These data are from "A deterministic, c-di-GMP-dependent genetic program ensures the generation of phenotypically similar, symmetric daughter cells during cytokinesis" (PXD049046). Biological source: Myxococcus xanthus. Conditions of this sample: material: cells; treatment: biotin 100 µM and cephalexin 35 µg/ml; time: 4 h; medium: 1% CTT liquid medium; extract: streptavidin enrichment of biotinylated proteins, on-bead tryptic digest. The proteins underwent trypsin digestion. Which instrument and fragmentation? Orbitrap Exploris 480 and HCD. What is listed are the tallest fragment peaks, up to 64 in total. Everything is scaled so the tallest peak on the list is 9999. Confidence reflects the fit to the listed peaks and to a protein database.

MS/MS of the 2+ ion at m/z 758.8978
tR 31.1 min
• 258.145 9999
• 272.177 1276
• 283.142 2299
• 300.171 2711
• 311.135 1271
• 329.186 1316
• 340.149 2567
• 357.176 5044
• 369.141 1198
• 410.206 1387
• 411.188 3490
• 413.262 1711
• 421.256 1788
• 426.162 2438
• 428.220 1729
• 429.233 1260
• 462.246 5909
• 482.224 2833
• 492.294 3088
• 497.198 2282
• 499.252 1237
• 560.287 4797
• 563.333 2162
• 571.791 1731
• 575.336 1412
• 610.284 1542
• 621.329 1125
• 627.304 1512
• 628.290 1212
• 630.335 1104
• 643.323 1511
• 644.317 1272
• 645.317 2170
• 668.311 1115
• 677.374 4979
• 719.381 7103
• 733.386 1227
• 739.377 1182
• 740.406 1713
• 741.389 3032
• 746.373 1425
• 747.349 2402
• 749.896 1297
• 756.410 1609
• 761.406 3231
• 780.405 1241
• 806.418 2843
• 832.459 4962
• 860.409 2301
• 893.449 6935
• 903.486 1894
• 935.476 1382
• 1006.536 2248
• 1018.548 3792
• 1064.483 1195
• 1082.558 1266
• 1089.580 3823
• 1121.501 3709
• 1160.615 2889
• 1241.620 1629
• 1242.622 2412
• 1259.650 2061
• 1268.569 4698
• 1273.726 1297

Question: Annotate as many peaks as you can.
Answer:
- y3+ +PAA, 258.145
- y8+, 719.381
- y9+ +L, 832.459
- y10+ +W, 1018.548
- y11+ +A, 1089.580
- y12+ +A, 1160.615
- b3+ +QDL, 357.176
- b4+ +A, 428.220
- b5+ +A, 499.252
- b12+, 1259.650
- b12++, 630.335
- b3-NH3+, 340.149
- b4-H2O+, 410.206
- b4-NH3+, 411.188
- b5-NH3+, 482.224
- b6-NH3+, 668.311
- b7-H2O+, 780.405
- b11-H2O++, 571.791
- b12-NH3+, 1242.622
- b12-H2O++, 621.329
- a3+, 329.186
- p-H2O++, 749.896
- internal-WL-CO, 272.177
- internal-WL, 300.171
- internal-PHAGV, 462.246

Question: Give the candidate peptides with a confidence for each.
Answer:
1. QDLAAWLPHAGVPAA | very high, 98%

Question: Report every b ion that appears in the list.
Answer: b3, b4, b5 and b12.